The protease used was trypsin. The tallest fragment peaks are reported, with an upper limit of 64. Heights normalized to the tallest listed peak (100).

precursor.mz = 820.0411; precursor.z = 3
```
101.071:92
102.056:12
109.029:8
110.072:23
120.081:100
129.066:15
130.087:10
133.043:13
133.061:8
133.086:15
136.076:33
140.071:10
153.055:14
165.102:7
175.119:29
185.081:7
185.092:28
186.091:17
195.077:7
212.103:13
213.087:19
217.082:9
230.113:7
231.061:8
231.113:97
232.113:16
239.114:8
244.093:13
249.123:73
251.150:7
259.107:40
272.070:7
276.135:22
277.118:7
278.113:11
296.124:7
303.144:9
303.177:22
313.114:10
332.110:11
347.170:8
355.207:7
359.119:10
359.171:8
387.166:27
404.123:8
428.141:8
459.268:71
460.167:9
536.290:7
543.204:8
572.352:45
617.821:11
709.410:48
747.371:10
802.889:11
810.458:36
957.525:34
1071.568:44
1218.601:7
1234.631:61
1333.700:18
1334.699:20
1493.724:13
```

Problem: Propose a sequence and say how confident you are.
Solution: EFQTTDDQC[Carbamidomethyl]VYNFTHLGVQR
Estimated confidence: 99%
Alternative assignments: none

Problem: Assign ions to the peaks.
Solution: [(101.07, "immonium Q"), (102.06, "a_1"), (110.07, "immonium H"), (120.08, "immonium F"), (133.04, "immonium C(cam)"), (136.08, "immonium Y"), (175.12, "y_1"), (212.10, "QT-H2O internal"), (217.08, "TD internal"), (230.11, "QT internal"), (231.06, "DD internal"), (239.11, "TH internal"), (244.09, "DQ internal"), (249.12, "a_2"), (251.15, "HL internal"), (259.11, "b_2-H2O"), (276.14, "FQ internal"), (277.12, "b_2"), (278.11, "YN internal"), (303.18, "y_2"), (332.11, "TDD internal"), (355.21, "y_6^2"), (359.12, "DDQ internal"), (387.17, "b_3-H2O"), (404.12, "DQC[Carbamidomethyl] internal"), (459.27, "y_4"), (460.17, "TDDQ internal"), (536.29, "y_9^2"), (572.35, "y_5"), (617.82, "y_10^2"), (709.41, "y_6"), (747.37, "y_12^2"), (802.89, "y_13-NH3^2"), (810.46, "y_7"), (957.53, "y_8"), (1071.57, "y_9"), (1234.63, "y_10"), (1333.70, "y_11"), (1334.70, "y_11+i"), (1493.72, "y_12")]

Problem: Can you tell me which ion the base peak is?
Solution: At m/z 120.081: immonium F, corresponding to the immonium ion of phenylalanine.

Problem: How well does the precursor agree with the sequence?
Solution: Theoretical m/z = 820.0413, thus error = -0.2 ppm.